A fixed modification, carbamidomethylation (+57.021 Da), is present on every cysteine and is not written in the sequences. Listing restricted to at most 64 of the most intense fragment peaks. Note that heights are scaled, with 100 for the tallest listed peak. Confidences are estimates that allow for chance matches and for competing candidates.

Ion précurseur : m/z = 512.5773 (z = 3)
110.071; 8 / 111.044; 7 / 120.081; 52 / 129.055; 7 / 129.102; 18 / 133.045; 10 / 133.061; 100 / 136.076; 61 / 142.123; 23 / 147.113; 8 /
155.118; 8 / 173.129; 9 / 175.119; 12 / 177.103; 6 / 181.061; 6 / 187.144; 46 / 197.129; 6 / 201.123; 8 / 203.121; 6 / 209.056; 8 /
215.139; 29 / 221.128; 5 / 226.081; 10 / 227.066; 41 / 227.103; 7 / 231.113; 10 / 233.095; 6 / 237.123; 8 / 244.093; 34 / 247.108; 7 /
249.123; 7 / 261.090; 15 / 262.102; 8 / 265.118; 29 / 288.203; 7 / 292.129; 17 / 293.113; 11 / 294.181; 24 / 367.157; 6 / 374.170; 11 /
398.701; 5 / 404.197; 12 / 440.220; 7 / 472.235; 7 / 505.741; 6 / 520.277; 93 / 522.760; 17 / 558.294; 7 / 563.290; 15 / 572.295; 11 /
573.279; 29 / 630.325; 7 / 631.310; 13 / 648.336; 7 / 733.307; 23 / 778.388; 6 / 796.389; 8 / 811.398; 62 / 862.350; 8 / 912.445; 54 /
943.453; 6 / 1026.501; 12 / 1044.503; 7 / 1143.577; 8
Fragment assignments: [(110.071, "Imm-H"), (120.081, "Imm-F"), (133.061, "y1"), (244.093, "y2-H2O"), (262.102, "y2"), (398.701, "b7(2+)"), (472.235, "b8(2+)"), (522.760, "b9(2+)"), (563.290, "b10-H2O(2+)"), (572.295, "b10(2+)"), (778.388, "b7-H2O"), (796.389, "b7"), (943.453, "b8"), (1026.501, "b9-H2O"), (1044.503, "b9"), (1143.577, "b10")]
Candidate: TKHENSVFTVMEN (very high, 99%)
Modifications: none | Calculated mass: 1534.7086 Da | Explained intensity: 27% | Backbone bonds with an ion: 6 of 12 | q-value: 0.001 | Precursor neutral mass: 1534.710 Da | Cleavage: one end was not made by the enzyme

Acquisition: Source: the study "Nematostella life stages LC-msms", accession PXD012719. This one is from Nematostella vectensis. The protein sample was treated with trypsin for digestion. The fragmentation method was HCD, and the measurements were made on Q Exactive.